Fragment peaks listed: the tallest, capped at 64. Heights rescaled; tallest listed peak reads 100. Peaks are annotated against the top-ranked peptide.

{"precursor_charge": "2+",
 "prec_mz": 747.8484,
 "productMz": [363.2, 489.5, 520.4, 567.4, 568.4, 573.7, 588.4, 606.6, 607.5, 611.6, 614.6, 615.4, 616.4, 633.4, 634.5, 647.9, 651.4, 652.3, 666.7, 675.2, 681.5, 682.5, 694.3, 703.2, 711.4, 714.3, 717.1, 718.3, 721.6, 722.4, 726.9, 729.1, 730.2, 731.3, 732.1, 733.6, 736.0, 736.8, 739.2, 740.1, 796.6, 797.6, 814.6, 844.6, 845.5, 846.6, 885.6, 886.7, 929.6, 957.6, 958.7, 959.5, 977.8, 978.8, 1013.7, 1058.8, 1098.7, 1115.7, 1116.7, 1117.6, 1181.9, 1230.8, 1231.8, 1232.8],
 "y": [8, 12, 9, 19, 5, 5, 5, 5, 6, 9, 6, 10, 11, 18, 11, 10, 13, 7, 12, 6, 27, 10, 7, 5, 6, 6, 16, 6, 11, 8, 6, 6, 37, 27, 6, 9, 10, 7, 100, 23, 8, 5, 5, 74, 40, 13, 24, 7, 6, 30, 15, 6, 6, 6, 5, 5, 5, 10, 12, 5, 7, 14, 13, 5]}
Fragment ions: y5+ at 567.4; y6+ +N at 681.5; y7+ +Y at 844.6; y8+ +I at 957.6; y10+ +GT at 1115.7; y11+ +D at 1230.8; y12++ +T at 666.7; b6+ at 651.4; b7+ +Y at 814.6; y10-NH3+ at 1098.7; b5-H2O+ at 520.4; b6-H2O+ at 633.4; b7-H2O+ at 796.6; y3+ or b3-NH3+ at 363.2; precursor-H2O++ at 739.2; y5+ iso1 at 568.4; b6+ iso1 at 652.3; y6+ iso1 at 682.5; b7-H2O+ iso1 at 797.6; y7+ iso1 at 845.5; y8+ iso1 at 958.7; y11+ iso1 at 1231.8
Matches:
* YTDGTIYNGFTSR (confident)
Formula: C66H95N17O23
Calculated monoisotopic mass: 1493.6787 Da
Backbone bonds with an ion: 7 of 12
Neutral mass: 1493.682 Da

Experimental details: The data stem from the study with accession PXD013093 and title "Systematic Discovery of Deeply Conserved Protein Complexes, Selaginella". Taxon: Selaginella moellendorffii. Experimental condition: run type: fraction series; material: green tissue; extract: native protein extract, size exclusion chromatography; fraction: SEC fraction 30. Digest: trypsin. The mass spectrometer was Orbitrap Fusion Lumos. Fragment tolerance: 0.5 m/z.